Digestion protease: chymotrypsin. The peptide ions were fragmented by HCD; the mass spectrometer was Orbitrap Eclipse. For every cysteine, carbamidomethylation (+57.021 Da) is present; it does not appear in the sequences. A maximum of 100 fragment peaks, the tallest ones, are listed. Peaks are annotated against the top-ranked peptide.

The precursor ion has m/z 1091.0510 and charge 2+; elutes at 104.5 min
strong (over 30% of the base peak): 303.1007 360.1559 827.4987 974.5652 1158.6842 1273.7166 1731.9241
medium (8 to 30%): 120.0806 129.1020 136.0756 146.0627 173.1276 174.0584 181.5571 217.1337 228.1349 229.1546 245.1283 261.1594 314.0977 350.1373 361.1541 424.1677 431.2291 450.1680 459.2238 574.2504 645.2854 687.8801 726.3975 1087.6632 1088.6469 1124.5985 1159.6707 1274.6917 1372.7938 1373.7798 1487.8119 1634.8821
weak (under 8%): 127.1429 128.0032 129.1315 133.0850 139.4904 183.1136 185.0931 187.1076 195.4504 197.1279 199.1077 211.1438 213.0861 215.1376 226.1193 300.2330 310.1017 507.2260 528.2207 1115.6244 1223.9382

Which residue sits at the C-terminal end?
Leucine or isoleucine [L/I].

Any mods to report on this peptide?
Yes, the peptide has acetylation on the N-terminus.

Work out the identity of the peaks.
mz,ion
827.4987,y7
974.5652,y8
1087.6632,y9
1158.6842,y10
1273.7166,y11
1372.7938,y12
1487.8119,y13
1634.8821,y14
1731.9241,y15
174.0584,b1
303.1007,b2
450.1680,b3
146.0627,a1
197.1279,int IT-H2O
215.1376,int IT
217.1337,int FP-CO
245.1283,int FP
261.1594,int LF
360.1559,int PFD
459.2238,int PFDV
507.2260,int FPFD
574.2504,int PFDVD
645.2854,int PFDVDA
120.0806,Imm-F

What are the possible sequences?
1. [+42.0106]-MEFPFDVDALFPERITVL [secure]

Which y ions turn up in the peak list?
y7, y8, y9, y10, y11, y12, y13, y14 and y15.

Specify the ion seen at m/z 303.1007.
m/z 303.1007 is b2: the first 2 residues (ME), charge 1+.